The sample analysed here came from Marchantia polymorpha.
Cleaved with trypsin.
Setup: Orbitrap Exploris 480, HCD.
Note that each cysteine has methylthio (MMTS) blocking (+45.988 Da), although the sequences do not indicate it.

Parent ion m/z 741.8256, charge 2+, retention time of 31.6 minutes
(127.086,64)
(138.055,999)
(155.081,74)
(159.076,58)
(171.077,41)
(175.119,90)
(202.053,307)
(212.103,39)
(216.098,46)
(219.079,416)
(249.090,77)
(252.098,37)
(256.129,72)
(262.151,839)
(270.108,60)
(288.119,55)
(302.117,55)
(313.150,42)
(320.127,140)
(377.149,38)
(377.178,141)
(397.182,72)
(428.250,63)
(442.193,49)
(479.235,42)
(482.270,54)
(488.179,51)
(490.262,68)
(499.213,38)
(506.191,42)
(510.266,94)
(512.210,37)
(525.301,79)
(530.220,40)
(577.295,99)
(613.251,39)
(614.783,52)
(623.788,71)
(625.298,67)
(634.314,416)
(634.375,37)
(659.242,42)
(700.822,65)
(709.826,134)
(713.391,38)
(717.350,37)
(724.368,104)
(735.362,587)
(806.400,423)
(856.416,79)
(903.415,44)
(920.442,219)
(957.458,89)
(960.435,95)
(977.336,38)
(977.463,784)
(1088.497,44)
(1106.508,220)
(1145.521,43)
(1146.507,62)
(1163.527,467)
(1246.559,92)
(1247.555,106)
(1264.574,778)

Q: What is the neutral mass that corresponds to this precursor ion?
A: Take the m/z, subtract 1.00728, multiply what remains by 2, and you get 1481.637 Da.

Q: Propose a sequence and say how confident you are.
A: AM(ox)TGEGNATGSLDSR (confidence 0.99)

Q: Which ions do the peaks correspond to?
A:
b_2-CH4SO: 155.08
TG internal: 159.08
y_1: 175.12
b_2: 219.08
M(ox)T internal: 249.09
b_3-CH4SO: 256.13
y_2: 262.15
TGE-H2O internal: 270.11
TGE internal: 288.12
b_3-H2O: 302.12
b_4-CH4SO: 313.15
b_3: 320.13
b_4: 377.15
y_3: 377.18
b_5-CH4SO: 442.19
b_5-H2O: 488.18
y_4: 490.26
b_6-CH4SO: 499.21
b_5: 506.19
y_5: 577.30
y_13-H2O++: 623.79
y_6: 634.31
b_7-H2O: 659.24
precursor-CH4SO++: 709.83
y_7-H2O: 717.35
y_7: 735.36
y_8: 806.40
y_9-NH3: 903.42
y_9: 920.44
y_10-NH3: 960.44
y_10: 977.46
y_11-H2O: 1088.50
y_11: 1106.51
y_12-H2O: 1145.52
y_12-NH3: 1146.51
y_12: 1163.53
y_13-H2O: 1246.56
y_13-NH3: 1247.56
y_13: 1264.57